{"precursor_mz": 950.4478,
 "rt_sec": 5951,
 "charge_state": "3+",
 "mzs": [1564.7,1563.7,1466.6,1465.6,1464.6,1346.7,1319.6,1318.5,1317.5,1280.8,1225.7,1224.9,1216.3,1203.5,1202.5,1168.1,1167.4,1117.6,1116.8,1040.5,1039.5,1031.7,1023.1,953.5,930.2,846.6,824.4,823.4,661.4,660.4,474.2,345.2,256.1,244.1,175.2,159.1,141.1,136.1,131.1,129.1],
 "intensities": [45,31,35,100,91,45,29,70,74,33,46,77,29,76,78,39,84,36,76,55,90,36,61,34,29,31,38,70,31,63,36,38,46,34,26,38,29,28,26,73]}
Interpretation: GTDQDTGIQLEKVFDYSEYWEVAR
How sure: 0.99
Modifications: none; Molecular formula: C127H185N31O44; Error: +0.8 ppm; Share of listed intensity explained: 65%; Bond coverage: 15 of 23; Order not shown by the fragments: G1-Q4, G7-I8, Q9-E11, S17-E18, V22-A23
Peak identities: 1465.6 [y11 iso1], 1464.6 [y11], 1039.5 [y8], 1167.4 [y19(2+)], 1202.5 [y9], 1224.9 [y20(2+)], 1116.8 [y18(2+)], 1317.5 [y10], 1318.5 [y10 iso1], 823.4 [y6], 660.4 [y5], 1040.5 [y8 iso1], 256.1 [b3-18], 345.2 [y3], 1031.7 [y16(2+)], 474.2 [y4], 1563.7 [y12], 846.6 [y13(2+)], 661.4 [y5 iso1], 1216.3 [y20-17(2+)], 141.1 [b2-18], 136.1 [imm. Y], 131.1 [a2], 175.2 [y1]

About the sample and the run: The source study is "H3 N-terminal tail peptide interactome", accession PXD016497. Organism of origin: Xenopus laevis. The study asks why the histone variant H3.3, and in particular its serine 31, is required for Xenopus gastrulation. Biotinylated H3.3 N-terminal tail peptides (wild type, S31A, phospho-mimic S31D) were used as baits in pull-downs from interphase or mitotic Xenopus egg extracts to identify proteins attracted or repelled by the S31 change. The sample: material: egg extract; extract: biotinylated H3.3 N-terminal tail peptide pull-down, streptavidin beads. The enzyme used for digestion was trypsin. Instrument: Orbitrap Fusion (fragmentation by HCD). Fragment m/z values are accurate only to about 0.5.